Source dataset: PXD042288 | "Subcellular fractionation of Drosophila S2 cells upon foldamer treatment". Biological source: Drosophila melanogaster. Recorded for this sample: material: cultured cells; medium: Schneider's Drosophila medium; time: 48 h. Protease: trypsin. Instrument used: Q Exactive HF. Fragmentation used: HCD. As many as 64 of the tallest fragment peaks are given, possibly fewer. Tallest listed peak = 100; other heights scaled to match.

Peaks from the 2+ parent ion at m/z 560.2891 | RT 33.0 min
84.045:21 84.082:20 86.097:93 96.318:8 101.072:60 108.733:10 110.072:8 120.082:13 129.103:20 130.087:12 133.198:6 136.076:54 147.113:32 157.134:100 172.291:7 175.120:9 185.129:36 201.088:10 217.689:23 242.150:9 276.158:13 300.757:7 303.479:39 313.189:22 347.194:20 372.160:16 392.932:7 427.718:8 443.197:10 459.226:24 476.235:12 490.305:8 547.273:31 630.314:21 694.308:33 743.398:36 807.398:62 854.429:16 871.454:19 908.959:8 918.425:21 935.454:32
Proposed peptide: ALQLM[Oxidation]AEAEK
Certainty: near certain
Next best: none
Modifications: oxidation on M5; Precursor error: -0.5 ppm; Explained intensity: 75%; Backbone bonds with an ion: 8 of 9; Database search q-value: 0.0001; Organism: Drosophila melanogaster; Observed mass: 1118.564 Da
Ions assigned: [(147.113, "y1 +K"), (276.158, "y2 +E"), (347.194, "y3 +A"), (476.235, "y4 +E"), (547.273, "y5 +A"), (694.308, "y6 +M[Oxidation]"), (807.398, "y7 +L"), (935.454, "y8 +Q"), (185.129, "b2 +AL"), (313.189, "b3 +Q"), (129.103, "y1-H2O"), (130.087, "y1-NH3"), (630.314, "y6-CH4SO"), (743.398, "y7-CH4SO"), (871.454, "y8-CH4SO"), (918.425, "y8-NH3"), (459.226, "y8-H2O²⁺"), (157.134, "a2"), (201.088, "AE internal"), (242.150, "LQ internal"), (84.045, "immonium E-H2O"), (84.082, "immonium K-NH3"), (86.097, "immonium L/I"), (101.072, "immonium Q")]